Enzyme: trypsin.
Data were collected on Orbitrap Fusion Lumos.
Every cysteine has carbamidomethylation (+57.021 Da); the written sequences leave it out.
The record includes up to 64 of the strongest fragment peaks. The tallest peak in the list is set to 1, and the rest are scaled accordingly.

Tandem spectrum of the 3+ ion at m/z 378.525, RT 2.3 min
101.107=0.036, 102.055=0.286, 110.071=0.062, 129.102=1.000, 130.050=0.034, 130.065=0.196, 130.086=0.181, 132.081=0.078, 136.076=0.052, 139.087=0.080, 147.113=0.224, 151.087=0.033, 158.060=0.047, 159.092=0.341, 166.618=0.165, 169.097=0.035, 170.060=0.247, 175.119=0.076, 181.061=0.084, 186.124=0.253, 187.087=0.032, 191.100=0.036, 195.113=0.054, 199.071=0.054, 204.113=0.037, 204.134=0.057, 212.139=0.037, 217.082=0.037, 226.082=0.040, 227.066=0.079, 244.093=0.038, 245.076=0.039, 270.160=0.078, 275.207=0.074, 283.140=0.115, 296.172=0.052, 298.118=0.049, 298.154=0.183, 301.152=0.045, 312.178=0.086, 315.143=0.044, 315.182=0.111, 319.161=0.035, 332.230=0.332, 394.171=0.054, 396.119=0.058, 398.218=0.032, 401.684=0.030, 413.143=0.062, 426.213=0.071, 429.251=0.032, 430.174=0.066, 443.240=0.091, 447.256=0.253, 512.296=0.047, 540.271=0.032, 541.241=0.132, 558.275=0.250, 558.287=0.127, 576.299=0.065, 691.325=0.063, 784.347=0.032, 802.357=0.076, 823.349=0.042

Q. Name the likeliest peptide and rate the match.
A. KWQDEDGKK
Probability correct: 0.99

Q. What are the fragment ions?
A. y1 147.113, y2 275.207, y3 332.230, y3^2+ 166.618, y4 447.256, y5 576.299, y6 691.325, b2 315.182, b3 443.240, y1-H2O 129.102, y1-NH3 130.086, y5-H2O 558.287, y7-NH3 802.357, y7-NH3^2+ 401.684, b2-NH3 298.154, b3-NH3 426.213, b4-NH3 541.241, a1 101.107, int GK 186.124, int DE-CO 217.082, int DE-H2O 227.066, int QD 244.093, int DE 245.076, int DGK 301.152, int WQ 315.143, int WQD 430.174, imm E 102.055, imm W 159.092

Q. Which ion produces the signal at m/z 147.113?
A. The ion at m/z 147.113 is y1, corresponding to the last residue (K), charge 1+.